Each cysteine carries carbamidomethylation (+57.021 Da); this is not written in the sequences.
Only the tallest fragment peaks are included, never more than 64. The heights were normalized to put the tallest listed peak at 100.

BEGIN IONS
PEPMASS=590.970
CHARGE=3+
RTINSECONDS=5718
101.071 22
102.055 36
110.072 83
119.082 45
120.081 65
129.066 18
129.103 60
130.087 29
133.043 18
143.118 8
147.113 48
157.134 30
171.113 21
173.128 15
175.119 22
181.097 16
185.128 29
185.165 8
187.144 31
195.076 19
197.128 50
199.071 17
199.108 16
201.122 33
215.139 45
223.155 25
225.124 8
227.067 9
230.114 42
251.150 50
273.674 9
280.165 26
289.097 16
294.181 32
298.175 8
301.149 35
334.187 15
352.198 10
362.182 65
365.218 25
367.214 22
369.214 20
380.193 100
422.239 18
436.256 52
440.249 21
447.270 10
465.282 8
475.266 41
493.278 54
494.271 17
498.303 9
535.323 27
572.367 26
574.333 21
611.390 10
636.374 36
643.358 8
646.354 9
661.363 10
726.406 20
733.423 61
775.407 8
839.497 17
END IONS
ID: EIHLVSN[+0.9840]EDPTVAAFK 90% / EIHLVSNEDPTVAAFK via the M+1 peak 10%
PTMs: deamidation on N7
Molecular formula: C79H123N19O27
Monoisotopic mass: 1769.8836 Da
Intensity explained: 67%
Cleavages seen: 9 of 15
Protein: Protein mono-ADP-ribosyltransferase PARP9 (PARP9, Q8IXQ6)
Residues: 274-289
Measured neutral mass: 1769.888 Da
Interpreted peaks for the first candidate: 102.055 [a1], 110.072 [imm H], 120.081 [imm F], 129.103 [y1-H2O], 130.087 [y1-NH3], 143.118 [internal VA-CO], 147.113 [y1], 171.113 [internal VA], 173.128 [internal TV-CO], 181.097 [internal PT-H2O], 199.108 [internal PT], 201.122 [internal TV], 215.139 [a2], 223.155 [internal IH-CO], 225.124 [b2-H2O], 251.150 [internal IH], 280.165 [internal PTV-H2O], 294.181 [y2], 298.175 [internal PTV], 352.198 [a3], 362.182 [b3-H2O], 365.218 [y3], 367.214 [y7^2], 369.214 [internal PTVA], 380.193 [b3], 436.256 [y4], 440.249 [internal PTVAA], 465.282 [a4], 475.266 [b4-H2O], 493.278 [b4], 535.323 [y5], 574.333 [b5-H2O], 636.374 [y6], 661.363 [b6-H2O], 733.423 [y7]

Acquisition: The analysed material came from Homo sapiens. Sample details: strain: HUVEC (primary human umbilical vein endothelial cells); material: endothelial cells; treatment: interleukin 1-beta; extract: nuclear protein fraction; method: label-free DDA, Q Exactive. For digestion, trypsin was used. The spectra were recorded with HCD fragmentation.